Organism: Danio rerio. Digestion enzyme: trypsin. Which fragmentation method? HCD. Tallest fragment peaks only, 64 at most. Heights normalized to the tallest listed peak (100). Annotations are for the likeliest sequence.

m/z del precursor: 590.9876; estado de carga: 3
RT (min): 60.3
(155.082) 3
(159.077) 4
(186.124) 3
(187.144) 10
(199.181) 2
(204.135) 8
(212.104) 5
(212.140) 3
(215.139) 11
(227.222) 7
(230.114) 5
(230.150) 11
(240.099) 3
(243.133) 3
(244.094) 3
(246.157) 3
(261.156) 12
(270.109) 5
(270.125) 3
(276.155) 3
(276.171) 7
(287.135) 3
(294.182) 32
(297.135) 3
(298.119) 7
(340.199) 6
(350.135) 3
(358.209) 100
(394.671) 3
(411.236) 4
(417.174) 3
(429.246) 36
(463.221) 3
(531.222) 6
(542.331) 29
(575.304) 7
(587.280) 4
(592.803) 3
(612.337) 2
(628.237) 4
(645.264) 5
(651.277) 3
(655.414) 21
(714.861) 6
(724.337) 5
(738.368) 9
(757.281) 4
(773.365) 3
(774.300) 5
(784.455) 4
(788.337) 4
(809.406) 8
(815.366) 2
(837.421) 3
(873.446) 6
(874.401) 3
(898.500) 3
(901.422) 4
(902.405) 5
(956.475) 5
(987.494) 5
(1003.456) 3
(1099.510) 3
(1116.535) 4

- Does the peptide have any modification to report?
  Yes. Present: deamidation on Q10.

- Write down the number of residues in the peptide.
  17 residues long.

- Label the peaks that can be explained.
  204.14	y(2) +GK
261.16	y(3) +G
358.21	y(4) +P
429.25	y(5) +A
542.33	y(6) +L
655.41	y(7) +L
784.46	y(8) +Q[Deamidated]
898.50	y(9) +N
714.86	y(14)^2
215.14	b(2) +IT
612.34	b(6)
873.45	b(8) +FN
987.49	b(9) +N
1116.54	b(10) +Q[Deamidated]
186.12	y(2)-H2O
340.20	y(4)-H2O
1099.51	b(10)-NH3
187.14	a(2)
155.08	int(PG)
212.10	int(PGG)
212.14	int(TK-H2O)
230.15	int(TK)
243.13	int(Q[Deamidated]L)
244.09	int(NQ[Deamidated])
270.11	int(PGD)
531.22	int(PGDFN)
645.26	int(PGDFNN)

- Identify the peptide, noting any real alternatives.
  ITKPGDFNNQ[Deamidated]LLAPGGK (0.98)

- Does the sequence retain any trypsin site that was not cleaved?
  None were missed.

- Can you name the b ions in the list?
  b2, b6, b8, b9 and b10.

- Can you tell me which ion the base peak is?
  The signal at m/z 358.209 corresponds to y(4), namely the last 4 residues (PGGK), charge 1+.

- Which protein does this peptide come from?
  Eukaryotic translation initiation factor 4 gamma 1a isoform X1 (eif4g1a, A0A8M3B020), residues 1098 to 1114.